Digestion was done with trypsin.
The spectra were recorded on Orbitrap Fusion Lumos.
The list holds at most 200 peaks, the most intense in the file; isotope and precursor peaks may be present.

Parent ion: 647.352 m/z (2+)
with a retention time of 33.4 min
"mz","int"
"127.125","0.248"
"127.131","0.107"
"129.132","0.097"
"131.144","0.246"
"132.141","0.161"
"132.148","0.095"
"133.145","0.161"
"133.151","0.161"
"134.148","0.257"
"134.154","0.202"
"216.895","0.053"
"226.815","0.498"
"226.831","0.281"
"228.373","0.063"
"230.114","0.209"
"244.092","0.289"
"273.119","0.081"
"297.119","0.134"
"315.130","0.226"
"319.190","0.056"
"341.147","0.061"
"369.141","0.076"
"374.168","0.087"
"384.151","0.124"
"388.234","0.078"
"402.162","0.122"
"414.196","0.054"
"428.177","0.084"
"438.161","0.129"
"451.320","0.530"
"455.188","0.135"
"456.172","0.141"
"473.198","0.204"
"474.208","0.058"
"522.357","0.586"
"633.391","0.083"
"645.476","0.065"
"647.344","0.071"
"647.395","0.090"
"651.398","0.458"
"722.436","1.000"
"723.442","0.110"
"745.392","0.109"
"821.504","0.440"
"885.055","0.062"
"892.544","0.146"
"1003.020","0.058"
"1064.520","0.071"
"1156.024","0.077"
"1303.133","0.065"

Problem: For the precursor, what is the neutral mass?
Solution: Result 1292.689 Da; calc: (m/z − 1.00728) × 2.

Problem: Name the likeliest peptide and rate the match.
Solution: SANEAVAEAK(+304.21) - confident

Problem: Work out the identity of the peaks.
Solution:
722.436 → y4
522.357 → y2
451.320 → y1
651.398 → y3
821.504 → y5
244.092 → int NE
134.148 → reporter ion
127.125 → reporter ion
131.144 → reporter ion
315.130 → int ANE
473.198 → b5
134.154 → reporter ion
133.151 → reporter ion
132.141 → reporter ion
133.145 → reporter ion
892.544 → y6
456.172 → b5-NH3
455.188 → b5-H2O
297.119 → int ANE-H2O
384.151 → b4-H2O
402.162 → b4
723.442 → y4 iso1
127.131 → reporter ion
129.132 → reporter ion
132.148 → reporter ion
374.168 → a4
633.391 → y3-H2O
273.119 → b3
414.196 → int NEAV

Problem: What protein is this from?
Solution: Chaperone protein DnaK (dnaK, Q6MNF8), residues 556 to 565.

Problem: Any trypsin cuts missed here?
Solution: There are none.